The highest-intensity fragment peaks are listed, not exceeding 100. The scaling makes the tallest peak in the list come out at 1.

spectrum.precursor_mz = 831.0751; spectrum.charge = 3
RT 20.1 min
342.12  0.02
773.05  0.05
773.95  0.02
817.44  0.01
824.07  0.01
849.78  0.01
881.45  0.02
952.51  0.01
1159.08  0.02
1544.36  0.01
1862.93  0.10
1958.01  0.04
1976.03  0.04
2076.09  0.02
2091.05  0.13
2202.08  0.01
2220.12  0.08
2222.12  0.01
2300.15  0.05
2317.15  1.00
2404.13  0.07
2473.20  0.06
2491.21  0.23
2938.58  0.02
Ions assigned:
internal PED	342.12
y19+++	773.05
y13++	817.44
y14++	881.45
y19++	1159.08
y15	1862.93
y16-H2O	1958.01
y16	1976.03
y17	2091.05
y18-H2O	2202.08
y18	2220.12
y19-NH3	2300.15
y19	2317.15
y20	2404.13
prec	2491.21
ID: SSPEDLTQDFEELKREERGLL (fairly high)
Monoisotopic mass: 2490.2238 Da
Error: -8.2 ppm
Explained intensity: 92%
Bonds covered: 8 of 20
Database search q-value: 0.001

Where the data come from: The analysed material came from Rattus norvegicus. Conditions of this sample: material: striatal slice releasate; extract: C18 microbead capture. No protease was added before measurement. The instrument used was timsTOF Pro 2.